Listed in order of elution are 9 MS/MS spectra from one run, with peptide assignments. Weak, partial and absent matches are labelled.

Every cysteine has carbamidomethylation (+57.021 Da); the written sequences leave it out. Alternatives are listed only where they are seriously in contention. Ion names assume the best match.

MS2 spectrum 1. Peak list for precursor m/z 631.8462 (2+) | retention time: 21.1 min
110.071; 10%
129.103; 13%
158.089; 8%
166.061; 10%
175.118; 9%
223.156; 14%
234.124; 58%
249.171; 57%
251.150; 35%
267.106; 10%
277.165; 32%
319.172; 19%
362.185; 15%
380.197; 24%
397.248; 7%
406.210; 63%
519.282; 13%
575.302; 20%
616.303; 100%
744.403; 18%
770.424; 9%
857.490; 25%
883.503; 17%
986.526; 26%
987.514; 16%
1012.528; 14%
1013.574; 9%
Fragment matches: 175.118 (y1 +R), 319.172 (y3 +GS), 616.303 (y6 +PAE), 744.403 (y7 +K), 857.490 (y8 +L), 986.526 (y9 +E), 277.165 (b2 +(+26)-LH), 406.210 (b3 +E), 158.089 (y1-17), 249.171 (a2), 267.106 (HE internal), 110.071 (immonium H)
Proposed sequence: (+26)-LHELKPAEGSR
Estimated confidence: 0.35
Observed mass: 1261.678 Da

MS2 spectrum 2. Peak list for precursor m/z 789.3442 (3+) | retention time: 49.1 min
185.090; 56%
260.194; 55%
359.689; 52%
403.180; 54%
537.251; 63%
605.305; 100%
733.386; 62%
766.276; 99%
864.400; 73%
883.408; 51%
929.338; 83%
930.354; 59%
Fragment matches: 260.194 (y2 +LK), 605.305 (y5 +TED), 864.400 (y7 +MQ), 766.276 (b6), 929.338 (b7 +Y)
Proposed sequence: RMDM(ox)DTYTTGANQMQTEDLK at M+1
Estimated confidence: 0.50
Alternatives: RM(ox)DMDTYTTGANQMQTEDLK at M+1 [0.40]
The fragments leave the site open.
Taxon: Streptococcus pneumoniae
Observed mass: 2365.011 Da (M+1 peak)

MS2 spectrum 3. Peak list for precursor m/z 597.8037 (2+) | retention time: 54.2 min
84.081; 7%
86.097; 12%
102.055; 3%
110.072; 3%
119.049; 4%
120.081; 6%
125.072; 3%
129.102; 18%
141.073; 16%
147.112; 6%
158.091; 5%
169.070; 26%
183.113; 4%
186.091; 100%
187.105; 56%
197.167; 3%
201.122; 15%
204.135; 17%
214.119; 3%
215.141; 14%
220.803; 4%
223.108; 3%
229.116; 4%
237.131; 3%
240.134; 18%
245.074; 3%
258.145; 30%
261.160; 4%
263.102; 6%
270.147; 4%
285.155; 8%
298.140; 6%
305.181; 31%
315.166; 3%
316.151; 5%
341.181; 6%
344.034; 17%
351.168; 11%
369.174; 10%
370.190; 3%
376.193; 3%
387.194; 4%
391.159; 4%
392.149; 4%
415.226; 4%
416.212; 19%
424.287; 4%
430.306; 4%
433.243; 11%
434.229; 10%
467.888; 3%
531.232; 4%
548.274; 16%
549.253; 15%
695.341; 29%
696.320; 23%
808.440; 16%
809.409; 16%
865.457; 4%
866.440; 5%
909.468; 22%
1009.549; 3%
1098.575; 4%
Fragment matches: 147.112 (y1 +K), 204.135 (y2 +G), 305.181 (y3 +T), 433.243 (y4 +Q), 548.274 (y5 +D), 695.341 (y6 +F), 808.440 (y7 +L), 909.468 (y8 +T), 387.194 (b4), 129.102 (y1-18), 187.105 (y2-17), 415.226 (y4-18), 416.212 (y4-17), 531.232 (y5-17), 369.174 (b4-18), 258.145 (a3), 298.140 (N(deam)VT-18 internal), 316.151 (N(deam)VT internal), 84.081 (immonium K-17), 86.097 (immonium L/I), 120.081 (immonium F)
Proposed sequence: AN(deam)VTLFDQTGK
Estimated confidence: 0.55
Alternatives: ANVTLFDQ(deam)TGK [0.40]
The fragments leave the site open.
Taxon: Streptococcus pneumoniae
Observed mass: 1193.593 Da

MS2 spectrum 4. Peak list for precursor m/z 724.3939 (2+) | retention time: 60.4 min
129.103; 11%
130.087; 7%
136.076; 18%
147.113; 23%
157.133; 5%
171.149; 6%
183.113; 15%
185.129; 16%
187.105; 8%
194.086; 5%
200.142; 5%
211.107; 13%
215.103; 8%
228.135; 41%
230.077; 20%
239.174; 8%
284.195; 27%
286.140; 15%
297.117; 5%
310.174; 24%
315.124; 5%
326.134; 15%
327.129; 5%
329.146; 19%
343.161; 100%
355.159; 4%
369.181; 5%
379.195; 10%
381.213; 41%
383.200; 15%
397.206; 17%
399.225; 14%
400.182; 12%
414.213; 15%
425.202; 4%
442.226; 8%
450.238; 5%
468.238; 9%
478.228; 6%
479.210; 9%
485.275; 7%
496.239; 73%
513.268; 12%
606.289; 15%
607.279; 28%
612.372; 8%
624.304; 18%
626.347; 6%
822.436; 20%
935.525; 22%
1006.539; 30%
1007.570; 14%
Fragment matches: 147.113 (y1 +K), 310.174 (y2 +Y), 381.213 (y3 +A), 496.239 (y4 +N(deam)), 624.304 (y5 +Q), 822.436 (y7 +VV), 935.525 (y8 +L), 1006.539 (y9 +A), 228.135 (b2 +LN), 343.161 (b3 +D), 442.226 (b4 +V), 513.268 (b5 +A), 626.347 (b6 +L), 129.103 (y1-18), 130.087 (y1-17), 478.228 (y4-18), 479.210 (y4-17), 607.279 (y5-17), 211.107 (b2-17), 326.134 (b3-17), 425.202 (b4-17), 200.142 (a2), 485.275 (a5), 157.133 (AL-28 internal), 185.129 (AL internal), 187.105 (DV-28 internal), 215.103 (DV internal), 230.077 (ND internal), 284.195 (VAL internal), 286.140 (DVA internal), 329.146 (NDV internal), 399.225 (DVAL internal), 400.182 (NDVA internal), 136.076 (immonium Y)
Proposed sequence: LNDVALVVQN(deam)AYK
Estimated confidence: 0.98
Monoisotopic mass: 1446.7718 Da
Taxon: Streptococcus pneumoniae
Observed mass: 1446.773 Da

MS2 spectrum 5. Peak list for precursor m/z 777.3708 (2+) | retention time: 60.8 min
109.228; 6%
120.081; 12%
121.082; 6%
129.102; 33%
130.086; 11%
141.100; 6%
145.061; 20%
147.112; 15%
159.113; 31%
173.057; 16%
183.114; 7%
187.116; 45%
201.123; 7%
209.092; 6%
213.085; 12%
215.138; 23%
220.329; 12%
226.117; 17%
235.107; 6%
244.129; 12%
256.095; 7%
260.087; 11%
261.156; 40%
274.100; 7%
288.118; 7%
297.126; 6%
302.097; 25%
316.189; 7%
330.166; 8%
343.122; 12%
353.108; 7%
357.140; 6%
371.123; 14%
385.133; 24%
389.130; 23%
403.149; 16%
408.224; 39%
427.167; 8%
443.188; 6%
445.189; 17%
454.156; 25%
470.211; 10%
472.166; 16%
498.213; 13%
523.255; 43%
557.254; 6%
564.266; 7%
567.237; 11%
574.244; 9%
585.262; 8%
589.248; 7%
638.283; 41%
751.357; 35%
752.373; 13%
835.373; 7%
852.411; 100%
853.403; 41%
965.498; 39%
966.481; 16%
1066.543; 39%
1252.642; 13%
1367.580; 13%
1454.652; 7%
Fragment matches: 147.112 (y1 +K), 852.411 (y7), 965.498 (y8 +I), 1066.543 (y9 +T), 244.129 (b2 +KD), 589.248 (b5 +EDT), 129.102 (y1-18), 130.086 (y1-17), 226.117 (b2-18), 330.166 (DTI internal)
Proposed sequence: KDEDTIISQM(ox)TEK
Estimated confidence: 0.80
Observed mass: 1552.727 Da

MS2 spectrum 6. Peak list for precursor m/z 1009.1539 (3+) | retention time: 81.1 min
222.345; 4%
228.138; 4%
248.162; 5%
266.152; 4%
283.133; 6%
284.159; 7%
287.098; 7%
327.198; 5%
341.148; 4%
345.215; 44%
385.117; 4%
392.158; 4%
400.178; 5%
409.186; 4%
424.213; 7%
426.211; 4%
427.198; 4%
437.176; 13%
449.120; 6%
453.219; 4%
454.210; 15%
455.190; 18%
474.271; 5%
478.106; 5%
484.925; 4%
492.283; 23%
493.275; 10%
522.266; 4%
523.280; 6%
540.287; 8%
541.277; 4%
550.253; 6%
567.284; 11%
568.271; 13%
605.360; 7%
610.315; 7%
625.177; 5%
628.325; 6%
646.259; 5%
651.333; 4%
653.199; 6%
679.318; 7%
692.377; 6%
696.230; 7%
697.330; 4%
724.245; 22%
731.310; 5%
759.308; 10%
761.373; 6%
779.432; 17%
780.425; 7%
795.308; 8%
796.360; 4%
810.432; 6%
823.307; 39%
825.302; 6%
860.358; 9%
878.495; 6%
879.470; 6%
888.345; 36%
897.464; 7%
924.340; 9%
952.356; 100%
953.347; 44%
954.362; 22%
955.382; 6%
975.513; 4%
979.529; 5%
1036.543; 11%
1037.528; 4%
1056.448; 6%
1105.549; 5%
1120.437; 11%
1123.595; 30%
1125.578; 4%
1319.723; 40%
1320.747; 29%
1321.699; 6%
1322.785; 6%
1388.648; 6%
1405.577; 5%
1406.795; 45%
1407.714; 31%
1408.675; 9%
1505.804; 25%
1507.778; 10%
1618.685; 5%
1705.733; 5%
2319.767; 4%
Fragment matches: 248.162 (y2 +TK), 345.215 (y3 +P), 492.283 (y4 +F), 605.360 (y5 +I), 779.432 (y7 +SS), 878.495 (y8 +V), 979.529 (y9 +T), 1123.595 (y11 +SG), 1319.723 (y13 +PV), 1505.804 (y15 +VS), 1036.543 (y21^2+), 954.362 (b9), 327.198 (y3-18), 474.271 (y4-18), 284.159 (VSP internal), 567.284 (PANGNI internal)
Proposed sequence: MM(ox)GDGFAVEPANGNIVSPVSGTVSSIFPTK
Estimated confidence: 0.80
Alternatives: M(ox)MGDGFAVEPANGNIVSPVSGTVSSIFPTK [0.05]
The fragments leave the site open.
Taxon: Streptococcus pneumoniae
Observed mass: 3024.440 Da

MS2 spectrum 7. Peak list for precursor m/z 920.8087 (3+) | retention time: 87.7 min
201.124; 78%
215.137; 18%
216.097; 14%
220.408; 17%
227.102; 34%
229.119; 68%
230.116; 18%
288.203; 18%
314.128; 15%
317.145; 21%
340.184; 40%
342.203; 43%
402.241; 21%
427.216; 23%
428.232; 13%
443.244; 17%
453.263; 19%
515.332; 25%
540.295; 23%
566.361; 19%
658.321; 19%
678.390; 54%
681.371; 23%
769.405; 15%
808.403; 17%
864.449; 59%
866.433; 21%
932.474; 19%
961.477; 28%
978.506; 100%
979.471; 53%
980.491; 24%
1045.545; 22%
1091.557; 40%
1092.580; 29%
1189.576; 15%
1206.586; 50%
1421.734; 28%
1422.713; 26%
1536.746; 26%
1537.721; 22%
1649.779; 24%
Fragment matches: 288.203 (y2 +LR), 402.241 (y3 +N), 515.332 (y4 +L), 678.390 (y5 +Y), 864.449 (y7 +GE), 978.506 (y8 +N), 1536.746 (y13), 229.119 (b2 +DL), 342.203 (b3 +I), 443.244 (b4 +T), 961.477 (y8-17), 1189.576 (y10-17), 866.433 (b8-18), 980.491 (b9-17), 1092.580 (b10-18), 201.124 (a2), 215.137 (IT internal), 216.097 (QS internal), 227.102 (PE internal), 230.116 (TQ internal), 317.145 (TQS internal), 340.184 (PEL internal), 427.216 (SPEL internal)
Proposed sequence: DLITQSPELLLDSQDINGEYLNLR at M+1
Estimated confidence: 0.85
Monoisotopic mass: 2758.4025 Da
Taxon: Streptococcus pneumoniae
Observed mass: 2759.404 Da (M+1 peak)

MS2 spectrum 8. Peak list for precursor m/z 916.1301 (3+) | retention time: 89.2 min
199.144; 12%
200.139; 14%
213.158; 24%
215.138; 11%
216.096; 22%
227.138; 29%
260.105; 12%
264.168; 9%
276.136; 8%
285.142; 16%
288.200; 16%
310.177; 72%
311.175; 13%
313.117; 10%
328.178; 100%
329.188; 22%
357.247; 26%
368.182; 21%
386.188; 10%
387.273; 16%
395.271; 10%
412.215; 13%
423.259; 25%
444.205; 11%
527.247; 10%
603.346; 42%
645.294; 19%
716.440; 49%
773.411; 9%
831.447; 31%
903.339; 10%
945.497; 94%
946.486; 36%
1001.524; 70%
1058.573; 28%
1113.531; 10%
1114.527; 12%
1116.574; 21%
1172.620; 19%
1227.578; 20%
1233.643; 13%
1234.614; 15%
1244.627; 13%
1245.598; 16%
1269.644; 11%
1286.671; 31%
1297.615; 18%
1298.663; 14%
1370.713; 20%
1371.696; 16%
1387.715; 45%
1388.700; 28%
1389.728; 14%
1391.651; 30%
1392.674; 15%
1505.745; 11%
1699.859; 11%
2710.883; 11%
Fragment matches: 288.200 (y2 +IR), 387.273 (y3 +V), 603.346 (y5 +SE), 716.440 (y6 +L), 831.447 (y7 +D), 945.497 (y8 +N), 1058.573 (y9 +L), 1172.620 (y10 +N), 1286.671 (y11 +N), 1387.715 (y12 +T), 213.158 (b2 +VL), 1245.598 (b12), 1269.644 (y11-17), 1370.713 (y12-17), 310.177 (b3-18), 1113.531 (b11-18), 1114.527 (b11-17), 1227.578 (b12-18), 215.138 (IT internal), 216.096 (TN internal), 260.105 (MQ internal)
Proposed sequence: VLDMQGGSEITNITNNLNDLSEVIR at M+1
Estimated confidence: 0.99
Monoisotopic mass: 2744.3651 Da
Taxon: Streptococcus pneumoniae
Observed mass: 2745.368 Da (M+1 peak)

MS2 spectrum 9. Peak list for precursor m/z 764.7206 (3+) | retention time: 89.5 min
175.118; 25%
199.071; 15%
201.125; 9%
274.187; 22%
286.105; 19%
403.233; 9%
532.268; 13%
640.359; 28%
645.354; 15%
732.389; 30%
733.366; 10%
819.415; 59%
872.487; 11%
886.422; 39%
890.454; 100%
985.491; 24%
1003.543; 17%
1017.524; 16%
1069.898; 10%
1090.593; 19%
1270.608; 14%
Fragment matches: 175.118 (y1 +R), 274.187 (y2 +V), 403.233 (y3 +E), 532.268 (y4 +E), 645.354 (y5 +L), 732.389 (y6 +S), 819.415 (y7 +S), 890.454 (y8 +A), 1003.543 (y9 +I), 1090.593 (y10 +S), 640.359 (b6), 886.422 (b8 +MD), 985.491 (b9 +V), 1270.608 (b12-18)
Proposed sequence: KPEATIMDVSESIASSLEEVR at M+1
Estimated confidence: 0.99
Monoisotopic mass: 2290.1362 Da
Taxon: Streptococcus pneumoniae
Observed mass: 2291.140 Da (M+1 peak)

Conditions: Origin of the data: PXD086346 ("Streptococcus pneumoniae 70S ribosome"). The analysed material came from Streptococcus pneumoniae TIGR4. The study checks for ribosomal protein bL27 and its N-terminal processing in purified 70S ribosomes of Streptococcus pneumoniae. Ribosomes from wild-type TIGR4 are compared with those from a TIGR4 mutant lacking the Prp protease, one run each. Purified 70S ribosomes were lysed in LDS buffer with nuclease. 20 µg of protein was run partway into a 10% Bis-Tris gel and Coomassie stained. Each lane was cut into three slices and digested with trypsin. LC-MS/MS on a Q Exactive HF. Conditions of this sample: strain: TIGR4; material: purified 70S ribosome; genotype: wild type; extract: in-gel trypsin digest, three gel slices. The digestion used trypsin. MS used: Q Exactive HF.